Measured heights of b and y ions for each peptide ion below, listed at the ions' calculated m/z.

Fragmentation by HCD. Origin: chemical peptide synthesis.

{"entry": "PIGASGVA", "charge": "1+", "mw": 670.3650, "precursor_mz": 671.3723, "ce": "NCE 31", "mz": [189.12,211.14,246.14,268.17,333.18,339.20,404.21,426.23,461.24,483.26,574.32,582.32], "rel": [6,43,6,97,11,100,5,45,14,57,15,80], "ion": ["y(2)","b(2)","y(3)","b(3)","y(4)","b(4)","y(5)","b(5)","y(6)","b(6)","y(7)","b(7)"]}

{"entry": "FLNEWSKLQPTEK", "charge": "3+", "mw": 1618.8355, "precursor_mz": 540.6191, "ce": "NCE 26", "mz": [147.11,261.16,375.20,422.25,465.77,474.26,504.25,558.81,602.31,623.33,680.35,715.40,736.89,843.49,930.53,1116.60], "rel": [1,14,3,1,4,13,2,13,2,10,100,4,24,1,3,2], "ion": ["y(1)","b(2)","b(3)","y(7)(2+)","y(8)(2+)","y(4)","b(4)","y(9)(2+)","y(5)","y(10)(2+)","y(11)(2+)","y(6)","y(12)(2+)","y(7)","y(8)","y(9)"]}

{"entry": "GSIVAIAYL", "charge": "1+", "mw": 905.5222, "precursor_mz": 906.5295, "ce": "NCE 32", "mz": [258.14,295.17,357.21,366.20,428.25,541.33,612.37], "rel": [56,38,57,5,100,21,10], "ion": ["b(3)","y(2)","b(4)","y(3)","b(5)","b(6)","b(7)"]}